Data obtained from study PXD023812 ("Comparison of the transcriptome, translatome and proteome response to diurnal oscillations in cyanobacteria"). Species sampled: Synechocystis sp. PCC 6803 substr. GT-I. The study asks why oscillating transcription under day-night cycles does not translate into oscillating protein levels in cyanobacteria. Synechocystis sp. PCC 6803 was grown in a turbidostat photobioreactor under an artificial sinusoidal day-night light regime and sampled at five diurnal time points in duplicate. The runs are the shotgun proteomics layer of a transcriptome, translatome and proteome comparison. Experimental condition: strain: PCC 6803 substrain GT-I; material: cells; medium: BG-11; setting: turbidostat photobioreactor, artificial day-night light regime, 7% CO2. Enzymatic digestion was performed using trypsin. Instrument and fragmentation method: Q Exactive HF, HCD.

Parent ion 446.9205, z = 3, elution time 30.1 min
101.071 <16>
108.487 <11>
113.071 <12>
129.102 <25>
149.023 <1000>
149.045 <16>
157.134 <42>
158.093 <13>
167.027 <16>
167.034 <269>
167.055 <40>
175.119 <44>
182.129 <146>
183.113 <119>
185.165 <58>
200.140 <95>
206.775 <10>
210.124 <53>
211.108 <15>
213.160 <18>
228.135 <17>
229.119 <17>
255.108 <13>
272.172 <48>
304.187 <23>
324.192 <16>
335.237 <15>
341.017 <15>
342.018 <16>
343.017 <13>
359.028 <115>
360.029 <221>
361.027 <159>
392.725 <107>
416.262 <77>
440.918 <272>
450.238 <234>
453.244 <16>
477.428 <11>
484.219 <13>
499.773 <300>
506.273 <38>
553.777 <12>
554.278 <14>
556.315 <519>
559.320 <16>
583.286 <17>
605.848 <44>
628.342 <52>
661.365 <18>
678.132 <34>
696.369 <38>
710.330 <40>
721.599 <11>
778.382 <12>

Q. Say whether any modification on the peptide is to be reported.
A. No, there is none to report.

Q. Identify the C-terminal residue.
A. R, arginine.

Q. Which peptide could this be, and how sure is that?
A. QVLVDRPDLAGR (99%)

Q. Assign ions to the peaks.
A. 101.07 is a1; 158.09 is y1-NH3; 175.12 is y1; 185.17 is int VL-CO; 200.14 is a2; 210.12 is b2-H2O; 211.11 is b2-NH3; 213.16 is int VL; 228.14 is b2; 229.12 is int DL; 324.19 is b3-NH3; 392.73 is y7(2+); 416.26 is y4; 440.92 is p-H2O(3+); 450.24 is y8(2+); 453.24 is b8-H2O(2+); 484.22 is int DRPD; 499.77 is y9(2+); 556.32 is y10(2+); 605.85 is y11(2+); 628.34 is y6